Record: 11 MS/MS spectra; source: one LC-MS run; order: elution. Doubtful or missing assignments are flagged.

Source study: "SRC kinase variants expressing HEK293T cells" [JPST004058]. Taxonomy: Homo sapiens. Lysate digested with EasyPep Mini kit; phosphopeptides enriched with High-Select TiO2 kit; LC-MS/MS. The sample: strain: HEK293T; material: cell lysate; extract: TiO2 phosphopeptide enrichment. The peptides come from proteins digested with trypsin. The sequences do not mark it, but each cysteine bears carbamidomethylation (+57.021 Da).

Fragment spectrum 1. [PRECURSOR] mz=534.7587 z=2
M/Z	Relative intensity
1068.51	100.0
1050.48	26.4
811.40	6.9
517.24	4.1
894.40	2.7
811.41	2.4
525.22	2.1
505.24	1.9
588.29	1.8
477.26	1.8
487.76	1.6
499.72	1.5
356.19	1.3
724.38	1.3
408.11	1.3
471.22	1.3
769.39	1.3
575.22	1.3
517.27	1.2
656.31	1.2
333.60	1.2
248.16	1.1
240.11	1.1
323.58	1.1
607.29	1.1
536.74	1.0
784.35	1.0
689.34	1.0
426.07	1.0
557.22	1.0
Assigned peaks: 724.38 -> y5; 811.40 -> y6; 575.22 -> b5; 894.40 -> b7; 477.26 -> y3-NH3; 557.22 -> b5-H2O; 1068.51 -> parent
Proposed peptide: QESTEYRR
Estimated confidence: fairly high, 90%
Intensity explained: 66%
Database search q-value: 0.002
Observed mass: 1067.503 Da

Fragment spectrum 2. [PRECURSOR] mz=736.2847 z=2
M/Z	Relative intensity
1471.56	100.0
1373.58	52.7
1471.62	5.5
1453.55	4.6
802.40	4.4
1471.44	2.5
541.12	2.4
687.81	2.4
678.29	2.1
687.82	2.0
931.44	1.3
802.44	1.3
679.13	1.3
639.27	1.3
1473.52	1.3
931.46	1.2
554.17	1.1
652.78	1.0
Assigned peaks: no ion series assigned
Proposed peptide: unknown
Observed mass: 1470.555 Da

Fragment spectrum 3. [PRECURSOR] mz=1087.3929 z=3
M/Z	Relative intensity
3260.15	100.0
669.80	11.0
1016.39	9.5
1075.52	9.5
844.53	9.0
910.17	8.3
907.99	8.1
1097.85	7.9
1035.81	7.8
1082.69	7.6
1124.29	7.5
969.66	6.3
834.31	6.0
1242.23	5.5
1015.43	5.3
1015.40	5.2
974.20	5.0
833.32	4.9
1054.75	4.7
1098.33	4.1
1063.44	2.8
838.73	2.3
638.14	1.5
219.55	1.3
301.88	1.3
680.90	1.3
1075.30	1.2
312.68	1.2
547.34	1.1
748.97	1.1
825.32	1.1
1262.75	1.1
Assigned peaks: no ion series assigned
Proposed peptide: none found
Observed mass: 3259.157 Da

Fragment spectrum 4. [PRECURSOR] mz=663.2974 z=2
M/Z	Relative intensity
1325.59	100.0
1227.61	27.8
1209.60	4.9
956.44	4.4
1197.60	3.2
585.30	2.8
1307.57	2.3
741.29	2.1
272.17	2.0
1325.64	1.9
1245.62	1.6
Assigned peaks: 272.17 -> y2; 956.44 -> b8-H3PO4; 1325.59 -> parent
Proposed peptide: VAVFY[Phospho]RAS[Phospho]PR
Estimated confidence: low, 60%
Observed mass: 1324.580 Da

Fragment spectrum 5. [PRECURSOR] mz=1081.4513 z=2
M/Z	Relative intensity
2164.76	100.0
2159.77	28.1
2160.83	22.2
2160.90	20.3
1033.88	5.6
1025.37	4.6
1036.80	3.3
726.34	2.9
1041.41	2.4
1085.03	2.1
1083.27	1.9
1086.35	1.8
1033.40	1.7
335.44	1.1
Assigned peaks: no ion series assigned
Proposed peptide: unassigned
Observed mass: 2160.888 Da

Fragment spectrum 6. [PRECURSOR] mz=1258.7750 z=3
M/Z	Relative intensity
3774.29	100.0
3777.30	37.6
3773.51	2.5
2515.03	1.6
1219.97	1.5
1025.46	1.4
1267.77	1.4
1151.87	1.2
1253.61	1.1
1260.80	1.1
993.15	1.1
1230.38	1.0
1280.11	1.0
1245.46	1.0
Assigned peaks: no ion series assigned
Proposed peptide: unidentified
Observed mass: 3773.303 Da

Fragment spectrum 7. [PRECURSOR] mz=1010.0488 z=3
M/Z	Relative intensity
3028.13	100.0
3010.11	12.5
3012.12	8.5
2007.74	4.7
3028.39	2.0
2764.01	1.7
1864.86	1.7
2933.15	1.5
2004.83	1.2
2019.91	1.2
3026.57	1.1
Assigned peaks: no ion series assigned
Proposed peptide: not identified
Observed mass: 3027.125 Da

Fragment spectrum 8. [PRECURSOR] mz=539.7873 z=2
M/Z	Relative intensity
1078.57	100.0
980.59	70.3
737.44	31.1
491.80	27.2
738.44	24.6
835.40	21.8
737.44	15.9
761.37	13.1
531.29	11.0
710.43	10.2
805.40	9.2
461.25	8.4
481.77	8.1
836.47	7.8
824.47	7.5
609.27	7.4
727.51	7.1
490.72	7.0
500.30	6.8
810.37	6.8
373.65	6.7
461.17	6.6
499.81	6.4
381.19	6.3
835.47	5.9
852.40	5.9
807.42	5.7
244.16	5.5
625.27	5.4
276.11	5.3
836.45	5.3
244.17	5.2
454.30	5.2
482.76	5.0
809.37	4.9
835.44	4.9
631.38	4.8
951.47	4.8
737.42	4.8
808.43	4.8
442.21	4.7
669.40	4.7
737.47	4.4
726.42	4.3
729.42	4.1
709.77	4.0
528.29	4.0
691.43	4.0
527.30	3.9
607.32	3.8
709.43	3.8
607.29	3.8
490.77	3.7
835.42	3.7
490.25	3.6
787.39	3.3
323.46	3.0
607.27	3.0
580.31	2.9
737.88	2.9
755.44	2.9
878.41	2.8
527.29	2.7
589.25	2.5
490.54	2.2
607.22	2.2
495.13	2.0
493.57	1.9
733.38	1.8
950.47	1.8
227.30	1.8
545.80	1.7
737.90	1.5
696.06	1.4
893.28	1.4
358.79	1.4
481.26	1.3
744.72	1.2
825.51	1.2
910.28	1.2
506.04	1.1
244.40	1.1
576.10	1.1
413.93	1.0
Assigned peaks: 244.16 -> y2; 454.30 -> y4; 809.37 -> y7; 625.27 -> b5; 835.40 -> b7; 824.47 -> y8-H3PO4; 527.29 -> b5-H3PO4; 737.44 -> b7-H3PO4
Proposed peptide: RLSST[Phospho]PLPK
Estimated confidence: very low, 15%
Also possible: RLS[Phospho]STPLPK (very low, 10%); RLSS[Phospho]TPLPK (very low, 10%)
Observed mass: 1077.560 Da

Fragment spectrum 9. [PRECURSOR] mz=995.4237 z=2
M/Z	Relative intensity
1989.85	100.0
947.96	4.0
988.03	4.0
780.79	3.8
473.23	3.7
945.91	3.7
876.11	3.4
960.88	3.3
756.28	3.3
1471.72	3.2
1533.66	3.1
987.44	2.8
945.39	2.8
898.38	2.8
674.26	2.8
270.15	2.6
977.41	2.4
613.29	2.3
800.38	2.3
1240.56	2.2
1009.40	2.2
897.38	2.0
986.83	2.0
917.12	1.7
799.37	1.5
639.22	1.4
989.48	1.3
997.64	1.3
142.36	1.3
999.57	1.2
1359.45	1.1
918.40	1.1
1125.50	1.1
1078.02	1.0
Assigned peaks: 270.15 -> b3; 613.29 -> b7; 799.37 -> b8; 1125.50 -> b11; 897.38 -> b9-NH3; 1533.66 -> b15-H3PO4; 1989.85 -> parent
Proposed peptide: TPAQSGAWDPNNPNT[Phospho]PSR
Estimated confidence: low, 40%
Also possible: TPAQSGAWDPNNPNTPS[Phospho]R (very low, 20%)
Observed mass: 1988.833 Da

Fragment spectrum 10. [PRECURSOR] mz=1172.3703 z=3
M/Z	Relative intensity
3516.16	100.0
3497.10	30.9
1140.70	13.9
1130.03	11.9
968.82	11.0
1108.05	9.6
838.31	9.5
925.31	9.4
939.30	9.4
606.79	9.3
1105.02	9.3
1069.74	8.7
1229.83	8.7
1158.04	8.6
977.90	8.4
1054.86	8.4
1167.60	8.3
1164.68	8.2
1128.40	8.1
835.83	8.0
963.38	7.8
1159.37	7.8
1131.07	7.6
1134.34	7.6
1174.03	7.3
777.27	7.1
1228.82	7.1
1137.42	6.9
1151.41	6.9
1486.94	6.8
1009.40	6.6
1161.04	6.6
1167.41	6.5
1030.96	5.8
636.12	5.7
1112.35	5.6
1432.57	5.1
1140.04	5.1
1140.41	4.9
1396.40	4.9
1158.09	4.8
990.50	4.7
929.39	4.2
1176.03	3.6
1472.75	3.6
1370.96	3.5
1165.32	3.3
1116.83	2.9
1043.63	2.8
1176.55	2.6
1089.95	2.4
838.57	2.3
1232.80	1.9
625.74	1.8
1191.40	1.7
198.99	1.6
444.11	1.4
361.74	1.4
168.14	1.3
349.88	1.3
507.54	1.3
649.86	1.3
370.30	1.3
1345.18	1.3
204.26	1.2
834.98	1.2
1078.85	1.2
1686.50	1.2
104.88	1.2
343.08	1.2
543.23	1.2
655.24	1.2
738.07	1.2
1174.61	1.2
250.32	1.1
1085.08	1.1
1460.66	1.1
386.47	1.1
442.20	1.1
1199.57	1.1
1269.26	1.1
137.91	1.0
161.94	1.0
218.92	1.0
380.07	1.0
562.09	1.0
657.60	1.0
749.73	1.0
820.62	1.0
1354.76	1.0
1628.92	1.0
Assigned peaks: no ion series assigned
Proposed peptide: unidentified
Observed mass: 3514.089 Da

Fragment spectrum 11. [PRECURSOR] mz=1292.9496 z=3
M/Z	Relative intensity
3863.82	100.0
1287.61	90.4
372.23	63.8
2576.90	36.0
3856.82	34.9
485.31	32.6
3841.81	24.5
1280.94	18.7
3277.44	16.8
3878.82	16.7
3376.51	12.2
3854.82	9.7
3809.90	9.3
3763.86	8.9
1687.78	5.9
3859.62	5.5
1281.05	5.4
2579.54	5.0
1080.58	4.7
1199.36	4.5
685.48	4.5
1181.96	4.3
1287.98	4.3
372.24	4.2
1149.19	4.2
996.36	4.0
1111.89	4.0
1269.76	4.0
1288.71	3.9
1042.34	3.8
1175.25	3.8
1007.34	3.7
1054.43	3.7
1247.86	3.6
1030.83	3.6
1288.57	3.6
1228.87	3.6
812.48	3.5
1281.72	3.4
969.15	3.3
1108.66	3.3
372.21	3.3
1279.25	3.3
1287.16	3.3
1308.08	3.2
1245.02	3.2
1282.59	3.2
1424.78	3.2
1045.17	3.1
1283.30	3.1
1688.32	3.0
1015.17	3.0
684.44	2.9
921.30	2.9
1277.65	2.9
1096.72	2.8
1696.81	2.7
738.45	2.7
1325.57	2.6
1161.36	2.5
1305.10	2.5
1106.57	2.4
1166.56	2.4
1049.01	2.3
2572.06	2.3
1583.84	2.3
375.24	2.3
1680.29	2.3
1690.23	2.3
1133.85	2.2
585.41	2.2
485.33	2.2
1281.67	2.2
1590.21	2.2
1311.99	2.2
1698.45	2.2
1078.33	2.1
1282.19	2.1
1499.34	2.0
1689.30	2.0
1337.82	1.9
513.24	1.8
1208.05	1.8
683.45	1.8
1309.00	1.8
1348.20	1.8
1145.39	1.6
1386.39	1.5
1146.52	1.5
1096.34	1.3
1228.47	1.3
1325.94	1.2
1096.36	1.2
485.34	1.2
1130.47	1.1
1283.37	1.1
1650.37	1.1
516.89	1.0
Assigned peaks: no ion series assigned
Proposed peptide: unidentified
Observed mass: 3875.827 Da